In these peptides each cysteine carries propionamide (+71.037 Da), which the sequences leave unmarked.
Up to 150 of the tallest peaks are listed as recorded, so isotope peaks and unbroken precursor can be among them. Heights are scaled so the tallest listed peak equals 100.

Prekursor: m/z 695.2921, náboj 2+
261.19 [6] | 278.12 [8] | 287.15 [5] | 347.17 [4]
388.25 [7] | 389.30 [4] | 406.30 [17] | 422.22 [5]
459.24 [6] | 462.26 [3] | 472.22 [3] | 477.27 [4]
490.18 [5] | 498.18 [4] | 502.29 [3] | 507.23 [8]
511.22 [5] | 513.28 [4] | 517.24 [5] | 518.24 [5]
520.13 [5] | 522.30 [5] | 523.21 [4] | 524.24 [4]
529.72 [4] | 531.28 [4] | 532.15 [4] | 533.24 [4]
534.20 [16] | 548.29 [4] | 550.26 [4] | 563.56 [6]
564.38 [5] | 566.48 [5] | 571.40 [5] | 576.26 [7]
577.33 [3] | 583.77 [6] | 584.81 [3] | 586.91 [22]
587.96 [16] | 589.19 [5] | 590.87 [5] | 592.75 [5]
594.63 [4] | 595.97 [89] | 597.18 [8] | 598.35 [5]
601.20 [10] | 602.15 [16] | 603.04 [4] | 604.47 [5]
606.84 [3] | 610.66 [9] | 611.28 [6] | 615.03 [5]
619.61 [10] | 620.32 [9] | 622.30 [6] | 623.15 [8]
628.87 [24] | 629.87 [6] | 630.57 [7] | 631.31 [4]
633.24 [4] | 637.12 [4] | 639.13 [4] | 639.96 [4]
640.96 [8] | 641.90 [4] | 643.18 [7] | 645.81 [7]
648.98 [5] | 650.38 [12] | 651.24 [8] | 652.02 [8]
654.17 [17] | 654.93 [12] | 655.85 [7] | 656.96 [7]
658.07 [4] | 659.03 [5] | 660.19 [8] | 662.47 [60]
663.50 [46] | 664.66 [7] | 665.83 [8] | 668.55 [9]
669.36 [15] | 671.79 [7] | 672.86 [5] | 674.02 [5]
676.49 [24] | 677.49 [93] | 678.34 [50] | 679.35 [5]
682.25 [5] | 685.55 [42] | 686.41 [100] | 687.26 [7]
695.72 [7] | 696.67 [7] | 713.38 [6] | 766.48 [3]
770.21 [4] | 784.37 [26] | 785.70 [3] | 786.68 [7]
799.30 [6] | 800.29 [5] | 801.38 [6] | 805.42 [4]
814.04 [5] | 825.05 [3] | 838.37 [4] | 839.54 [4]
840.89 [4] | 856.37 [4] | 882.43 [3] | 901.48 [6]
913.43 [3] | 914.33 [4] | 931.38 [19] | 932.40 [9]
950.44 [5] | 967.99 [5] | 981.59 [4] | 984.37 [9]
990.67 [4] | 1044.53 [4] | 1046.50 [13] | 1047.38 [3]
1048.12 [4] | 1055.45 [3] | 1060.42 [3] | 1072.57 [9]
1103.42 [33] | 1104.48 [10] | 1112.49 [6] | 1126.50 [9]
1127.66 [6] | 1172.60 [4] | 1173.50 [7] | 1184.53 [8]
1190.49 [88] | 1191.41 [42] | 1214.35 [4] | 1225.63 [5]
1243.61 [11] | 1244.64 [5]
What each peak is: 278.12 y(2), 287.15 b(3), 406.30 y(3), 459.24 b(5), 534.20 y(4), 586.91 y(10)-18^2, 595.97 y(10)^2, 686.41 precursor-18^2, 784.37 y(6), 838.37 b(8)-18, 856.37 b(8), 913.43 y(7)-18, 931.38 y(7), 932.40 y(7) M+1, 984.37 b(9), 1046.50 y(8), 1047.38 y(8) M+1, 1103.42 y(9), 1104.48 y(9) M+1, 1112.49 b(10), 1190.49 y(10), 1191.41 y(10) M+1, 1243.61 b(11), 1244.64 b(11) M+1
Proposed sequence: AQSGDM(+15.99)SYQQMK - firm
Modifications: oxidation on M6 | Theoretical neutral mass: 1388.5701 Da | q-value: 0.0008 | Precursor neutral mass: 1388.570 Da | Residues whose order the peaks leave open: A1-Q2, S7-Y8

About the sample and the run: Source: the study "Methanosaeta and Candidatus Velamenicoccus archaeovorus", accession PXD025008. Differential ultracentrifugation (10 000 S and 100 S), protein extraction, SDS-PAGE with 10 slices per lane, in-gel trypsin digestion, C18 ZipTip cleanup, Easy-nLC II nano-HPLC with LTQ Orbitrap Velos MS/MS. Recorded for this sample: run type: fraction series; organism: Methanosaeta and Candidatus Velamenicoccus archaeovorus (enrichment culture); material: cells; medium: methanogenic medium with limonene as carbon source; extract: 10 000 S pellet (10kS cells); fraction: gel slice 02. Cleavage enzyme: trypsin. Instrument = LTQ Orbitrap Velos; fragmentation = CID. Low-resolution MS/MS; allow 0.5 m/z on fragment masses.